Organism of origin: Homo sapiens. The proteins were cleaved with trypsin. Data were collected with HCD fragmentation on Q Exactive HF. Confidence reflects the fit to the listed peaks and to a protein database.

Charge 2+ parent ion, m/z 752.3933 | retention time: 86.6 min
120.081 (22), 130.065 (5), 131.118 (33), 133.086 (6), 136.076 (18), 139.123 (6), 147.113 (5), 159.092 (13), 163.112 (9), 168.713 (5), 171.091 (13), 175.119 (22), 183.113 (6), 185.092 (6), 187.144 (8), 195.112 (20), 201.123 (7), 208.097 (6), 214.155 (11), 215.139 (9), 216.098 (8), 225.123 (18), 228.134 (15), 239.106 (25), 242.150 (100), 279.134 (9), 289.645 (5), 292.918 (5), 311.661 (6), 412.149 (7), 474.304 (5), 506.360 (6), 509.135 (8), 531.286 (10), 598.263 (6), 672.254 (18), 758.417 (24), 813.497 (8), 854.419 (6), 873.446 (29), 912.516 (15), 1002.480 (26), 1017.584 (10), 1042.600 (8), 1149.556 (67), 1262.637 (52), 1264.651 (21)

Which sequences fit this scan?
LQIFEDNLLNER
Posterior probability: 99%

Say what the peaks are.
120.081 [Imm-F] | 175.119 [y1] | 214.155 [a2] | 225.123 [b2-17] | 228.134 [NL internal] | 242.150 [b2] | 531.286 [y4] | 758.417 [y6] | 873.446 [y7] | 1002.480 [y8] | 1149.556 [y9] | 1262.637 [y10]

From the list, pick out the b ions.
b2.

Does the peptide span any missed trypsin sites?
No, none.

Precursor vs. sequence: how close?
The m/z should be 752.3937 in theory, so the error is -0.6 ppm.

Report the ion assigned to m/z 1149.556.
The ion at m/z 1149.556 is y9, corresponding to the last 9 residues (FEDNLLNER), charge 1+.